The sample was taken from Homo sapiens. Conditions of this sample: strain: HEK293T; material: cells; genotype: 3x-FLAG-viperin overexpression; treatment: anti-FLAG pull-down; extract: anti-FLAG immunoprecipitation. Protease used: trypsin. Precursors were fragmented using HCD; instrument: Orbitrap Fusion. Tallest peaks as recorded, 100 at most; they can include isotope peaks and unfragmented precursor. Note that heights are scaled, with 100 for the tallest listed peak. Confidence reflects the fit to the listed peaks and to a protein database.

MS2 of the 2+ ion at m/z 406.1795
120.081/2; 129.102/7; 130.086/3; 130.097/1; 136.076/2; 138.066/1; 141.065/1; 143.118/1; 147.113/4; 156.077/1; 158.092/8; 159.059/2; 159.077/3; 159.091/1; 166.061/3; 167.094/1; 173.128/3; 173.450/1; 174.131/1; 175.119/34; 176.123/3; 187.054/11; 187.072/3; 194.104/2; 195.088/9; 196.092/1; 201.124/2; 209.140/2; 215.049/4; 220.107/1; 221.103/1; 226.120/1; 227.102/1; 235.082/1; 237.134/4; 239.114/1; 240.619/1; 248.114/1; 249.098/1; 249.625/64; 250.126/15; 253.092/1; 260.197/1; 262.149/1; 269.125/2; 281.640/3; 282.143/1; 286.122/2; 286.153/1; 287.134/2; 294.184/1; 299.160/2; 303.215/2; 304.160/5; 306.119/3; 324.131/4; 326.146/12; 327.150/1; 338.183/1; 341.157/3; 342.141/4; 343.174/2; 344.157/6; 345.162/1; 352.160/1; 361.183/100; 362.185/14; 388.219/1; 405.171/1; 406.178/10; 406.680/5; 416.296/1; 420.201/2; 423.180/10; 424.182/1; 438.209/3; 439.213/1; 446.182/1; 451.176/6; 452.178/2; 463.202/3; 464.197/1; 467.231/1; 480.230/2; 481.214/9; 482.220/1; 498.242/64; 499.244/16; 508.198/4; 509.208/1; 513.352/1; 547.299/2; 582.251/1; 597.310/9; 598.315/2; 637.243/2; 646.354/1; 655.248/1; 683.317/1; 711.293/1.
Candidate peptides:
* C(pyrocam)AVHGER	leaning, 75%
Peak identities: y_1-17 at 158.092, int GE-28 at 159.077, int HG-28 at 167.094, y_1 at 175.119, y_1 isotope at 176.123, a_2 at 187.054, int GE at 187.072, int HG at 195.088, int HG isotope at 196.092, int VH-28 at 209.140, b_2 at 215.049, int VH at 237.134, y_4-18^2+ at 240.619, y_4^2+ at 249.625, y_4^2+ isotope at 250.126, a_3 at 286.122, y_2-18 at 286.153, y_2-17 at 287.134, y_5^2+ at 299.160, y_2 at 304.160, int HGE-18 at 306.119, int HGE at 324.131, y_3-18 at 343.174, y_3-17 at 344.157, y_3-17 isotope at 345.162, y_3 at 361.183, y_3 isotope at 362.185, precursor^2+ at 406.178, precursor^2+ isotope at 406.680, a_4 at 423.180, a_4 isotope at 424.182, b_4 at 451.176, b_4 isotope at 452.178, y_4-18 at 480.230, y_4-17 at 481.214, y_4-17 isotope at 482.220, y_4 at 498.242, y_4 isotope at 499.244, b_5 at 508.198, y_5 at 597.310, y_5 isotope at 598.315, b_6 at 637.243